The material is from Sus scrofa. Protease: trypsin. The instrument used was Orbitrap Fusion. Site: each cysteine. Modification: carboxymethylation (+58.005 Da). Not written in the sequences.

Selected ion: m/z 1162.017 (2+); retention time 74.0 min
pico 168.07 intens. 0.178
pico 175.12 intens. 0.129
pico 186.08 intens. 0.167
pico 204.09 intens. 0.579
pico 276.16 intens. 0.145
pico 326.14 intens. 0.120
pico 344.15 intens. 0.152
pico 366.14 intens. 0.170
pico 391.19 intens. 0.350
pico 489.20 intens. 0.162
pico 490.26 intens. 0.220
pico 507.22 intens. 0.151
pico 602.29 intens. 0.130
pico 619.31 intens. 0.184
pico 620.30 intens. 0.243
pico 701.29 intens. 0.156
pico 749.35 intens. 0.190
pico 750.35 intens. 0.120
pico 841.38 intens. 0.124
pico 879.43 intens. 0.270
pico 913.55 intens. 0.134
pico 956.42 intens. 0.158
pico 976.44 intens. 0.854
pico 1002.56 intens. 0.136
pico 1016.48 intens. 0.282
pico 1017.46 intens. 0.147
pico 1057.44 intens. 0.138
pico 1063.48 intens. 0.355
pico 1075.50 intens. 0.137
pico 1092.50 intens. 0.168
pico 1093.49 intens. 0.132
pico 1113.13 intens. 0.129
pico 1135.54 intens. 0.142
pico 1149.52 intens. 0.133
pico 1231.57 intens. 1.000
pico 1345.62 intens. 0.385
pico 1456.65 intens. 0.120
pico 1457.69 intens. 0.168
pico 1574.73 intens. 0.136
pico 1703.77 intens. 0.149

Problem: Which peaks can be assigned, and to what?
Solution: y2 at 276.16, y3 at 391.19, y4 at 490.26, y5 at 619.31, y8 at 976.44, y9 at 1063.48, y11 at 1231.57, y12 at 1345.62, y14 at 1574.73, y15 at 1703.77, b3 at 344.15, b4 at 507.22, b5 at 620.30, b6 at 749.35, b9 at 1092.50, y13-NH3 at 1456.65, b3-H2O at 326.14, b4-H2O at 489.20, b5-H2O at 602.29, internal PCVEVD at 701.29

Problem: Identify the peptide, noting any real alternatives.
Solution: EVDYLETQNPASPCVEVDEK
How sure: 99%

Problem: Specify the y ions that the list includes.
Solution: y2, y3, y4, y5, y8, y9, y11, y12, y14 and y15.

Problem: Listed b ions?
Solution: b3, b4, b5, b6 and b9.

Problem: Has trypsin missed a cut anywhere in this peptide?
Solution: There are none.

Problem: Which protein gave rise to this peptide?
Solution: Olfactomedin like 3 (OLFML3, H6UWK6), residues 93 to 112.